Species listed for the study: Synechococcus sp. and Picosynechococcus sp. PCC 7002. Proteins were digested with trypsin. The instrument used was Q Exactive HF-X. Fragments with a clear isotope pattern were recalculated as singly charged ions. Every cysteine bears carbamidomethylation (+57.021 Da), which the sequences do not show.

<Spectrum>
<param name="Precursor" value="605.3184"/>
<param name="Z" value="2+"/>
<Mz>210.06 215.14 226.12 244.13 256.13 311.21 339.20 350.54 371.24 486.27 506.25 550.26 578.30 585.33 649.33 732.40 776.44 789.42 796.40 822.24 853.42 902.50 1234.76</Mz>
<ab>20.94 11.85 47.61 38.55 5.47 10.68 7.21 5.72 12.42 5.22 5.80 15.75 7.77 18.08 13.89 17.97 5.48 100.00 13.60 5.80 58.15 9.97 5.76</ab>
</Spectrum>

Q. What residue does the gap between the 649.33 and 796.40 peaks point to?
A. Delta = 147.07; match: phenylalanine (F) (residue mass 147.07).

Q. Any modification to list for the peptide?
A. Modified: yes (oxidation on M10).

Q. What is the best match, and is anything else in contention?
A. AATLGFVDLM(+15.99)R (0.99)

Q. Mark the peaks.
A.
215.14,TL internal
226.12,b3-H2O
244.13,b3
339.20,b4-H2O
371.24,y3-CH4SO
486.27,y4-CH4SO
550.26,y4
585.33,y5-CH4SO
649.33,y5
732.40,y6-CH4SO
789.42,y7-CH4SO
796.40,y6
853.42,y7

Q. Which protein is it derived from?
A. Ribulose bisphosphate carboxylase large chain (cbbL, Q44176, Picosynechococcus sp.), residues 335 to 345.